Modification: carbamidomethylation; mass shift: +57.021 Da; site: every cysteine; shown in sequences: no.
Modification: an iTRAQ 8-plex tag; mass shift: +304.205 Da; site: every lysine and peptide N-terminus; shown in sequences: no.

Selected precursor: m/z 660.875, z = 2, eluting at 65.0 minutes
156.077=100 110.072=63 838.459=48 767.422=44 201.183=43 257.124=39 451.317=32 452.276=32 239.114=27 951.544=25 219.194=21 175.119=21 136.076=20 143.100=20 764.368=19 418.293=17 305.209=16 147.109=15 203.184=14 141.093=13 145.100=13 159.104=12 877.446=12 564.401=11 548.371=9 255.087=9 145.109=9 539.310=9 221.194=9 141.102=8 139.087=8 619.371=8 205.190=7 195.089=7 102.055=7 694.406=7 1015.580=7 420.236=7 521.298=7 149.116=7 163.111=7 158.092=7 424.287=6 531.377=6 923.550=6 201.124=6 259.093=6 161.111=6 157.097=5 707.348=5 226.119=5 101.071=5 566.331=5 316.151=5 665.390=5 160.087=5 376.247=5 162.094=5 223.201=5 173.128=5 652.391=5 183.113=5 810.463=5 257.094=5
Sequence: FSLDALITH [firm, 99%]
Modified residues: only the fixed ones; Chemical formula: C54[13C]7H97N14[15N]O17; Calculated monoisotopic mass: 1319.7392 Da; Share of listed intensity explained: 47%; Bond coverage: 8 of 8; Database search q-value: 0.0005; Precursor neutral mass: 1319.735 Da; Termini: one end was not made by the enzyme
Marked peaks: [(110.072, "immonium H"), (156.077, "y1"), (173.128, "SL-CO internal"), (183.113, "SL-H2O internal"), (201.124, "SL internal"), (239.114, "y2-H2O"), (257.124, "y2"), (316.151, "SLD internal"), (424.287, "a1"), (452.276, "b1"), (521.298, "b2-H2O"), (539.310, "b2"), (652.391, "b3"), (767.422, "b4"), (810.463, "a5"), (838.459, "b5"), (923.550, "a6"), (951.544, "b6")]

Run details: The origin of the sample is Homo sapiens. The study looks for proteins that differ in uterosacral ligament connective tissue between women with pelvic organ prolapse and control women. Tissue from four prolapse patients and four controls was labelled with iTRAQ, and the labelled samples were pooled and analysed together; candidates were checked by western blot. Sample details: material: uterosacral ligament connective tissue. Peptides were generated by digestion with trypsin. These spectra were measured on Q Exactive.